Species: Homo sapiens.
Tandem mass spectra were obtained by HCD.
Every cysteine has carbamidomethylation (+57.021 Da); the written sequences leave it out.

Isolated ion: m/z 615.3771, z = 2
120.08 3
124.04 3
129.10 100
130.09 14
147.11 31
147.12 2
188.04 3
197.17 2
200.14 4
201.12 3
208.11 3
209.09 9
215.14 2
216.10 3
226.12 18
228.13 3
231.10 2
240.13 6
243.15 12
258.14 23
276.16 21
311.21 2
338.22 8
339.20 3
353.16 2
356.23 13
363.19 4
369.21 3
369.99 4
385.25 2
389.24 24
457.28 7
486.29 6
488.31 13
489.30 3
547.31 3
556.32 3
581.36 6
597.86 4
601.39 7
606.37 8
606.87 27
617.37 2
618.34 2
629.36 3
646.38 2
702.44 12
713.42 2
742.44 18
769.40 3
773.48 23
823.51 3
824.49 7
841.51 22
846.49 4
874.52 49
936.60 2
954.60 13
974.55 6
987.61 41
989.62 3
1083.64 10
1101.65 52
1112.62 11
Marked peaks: 147.11 (y1 +K), 276.16 (y2 +E), 389.24 (y3 +L), 488.31 (y4 +V), 601.39 (y5 +L), 702.44 (y6 +T), 773.48 (y7 +A), 874.52 (y8 +T), 987.61 (y9 +L), 1101.65 (y10 +N), 243.15 (b2 +KN), 356.23 (b3 +L), 457.28 (b4 +T), 629.36 (b6 +AT), 742.44 (b7 +L), 841.51 (b8 +V), 954.60 (b9 +L), 1083.64 (b10 +E), 129.10 (y1-H2O), 130.09 (y1-NH3), 258.14 (y2-H2O), 226.12 (b2-NH3), 338.22 (b3-H2O), 339.20 (b3-NH3), 823.51 (b8-H2O), 824.49 (b8-NH3), 606.37 (precursor-H2O++), 606.87 (precursor-NH3++), 200.14 (internal NL-CO), 215.14 (internal LT), 228.13 (internal NL), 385.25 (internal ATLV)
What it could be:
* KNLTATLVLEK	confident
Error: +0.5 ppm | Share of listed intensity explained: 84% | Bond coverage: 10 of 10 | Protein: HAUS augmin-like complex subunit 1 (HAUS1, Q96CS2) | Residues whose order the peaks leave open: none